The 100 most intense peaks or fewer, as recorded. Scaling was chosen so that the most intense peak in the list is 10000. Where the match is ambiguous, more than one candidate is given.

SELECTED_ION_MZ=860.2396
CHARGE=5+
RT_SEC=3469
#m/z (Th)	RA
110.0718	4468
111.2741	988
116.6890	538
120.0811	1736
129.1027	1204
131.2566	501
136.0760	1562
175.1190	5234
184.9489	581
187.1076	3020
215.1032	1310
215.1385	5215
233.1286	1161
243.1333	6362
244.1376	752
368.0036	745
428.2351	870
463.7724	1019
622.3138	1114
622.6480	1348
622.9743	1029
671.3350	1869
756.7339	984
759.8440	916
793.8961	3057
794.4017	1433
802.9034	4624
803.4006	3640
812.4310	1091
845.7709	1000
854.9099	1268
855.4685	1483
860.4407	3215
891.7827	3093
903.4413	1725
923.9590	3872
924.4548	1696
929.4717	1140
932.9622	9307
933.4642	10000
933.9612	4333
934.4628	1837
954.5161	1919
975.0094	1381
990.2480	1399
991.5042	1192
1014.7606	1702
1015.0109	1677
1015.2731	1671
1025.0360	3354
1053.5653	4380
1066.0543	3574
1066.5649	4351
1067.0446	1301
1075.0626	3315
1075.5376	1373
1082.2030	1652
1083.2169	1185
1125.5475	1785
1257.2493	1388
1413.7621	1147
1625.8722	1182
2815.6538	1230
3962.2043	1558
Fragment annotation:
| m/z | ion |
|---|---|
| 175.1190 | y1 |
| 802.9034 | y12++ |
| 932.9622 | y14++ |
| 622.3138 | y14+++ |
| 671.3350 | y15+++ |
| 1125.5475 | y17++ |
| 1082.2030 | y26+++ |
| 243.1333 | b2 |
| 855.4685 | b7 |
| 428.2351 | b7++ |
| 954.5161 | b8 |
| 1625.8722 | b15 |
| 975.0094 | b17++ |
| 1075.0626 | b19++ |
| 793.8961 | y12-H2O++ |
| 923.9590 | y14-H2O++ |
| 1066.0543 | b19-H2O++ |
| 215.1385 | a2 |
| 187.1076 | int. VS |
| 215.1032 | int. DV |
| 110.0718 | imm. H |
| 120.0811 | imm. F |
| 136.0760 | imm. Y |
| 244.1376 | b2 M+1 |
| 622.6480 | y14+++ M+1 |
| 794.4017 | y12-H2O++ M+1 |
| 803.4006 | y12++ M+1 |
| 924.4548 | y14-H2O++ M+1 |
| 933.4642 | y14++ M+1 |
| 933.9612 | y14++ M+2 |
| 934.4628 | y14++ M+3 |
| 1066.5649 | b19-H2O++ M+1 |
Candidates, best first:
1. LEVIERDVVSGSEVLHWVTHFPYPMYSRDYVYVRR | 90%
Mods: none
Calculated monoisotopic mass: 4296.1579 Da
Mass error: +0.9 ppm
Share of listed intensity explained: 68%
Protein match: StAR-related lipid transfer protein 7, mitochondrial (STARD7, Q9NQZ5)
Residues: 199-233
Protein's organism: Homo sapiens
Precursor neutral mass: 4296.162 Da

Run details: The sample comes from Homo sapiens. The proteins had been digested by trypsin. Fragmentation mode: HCD.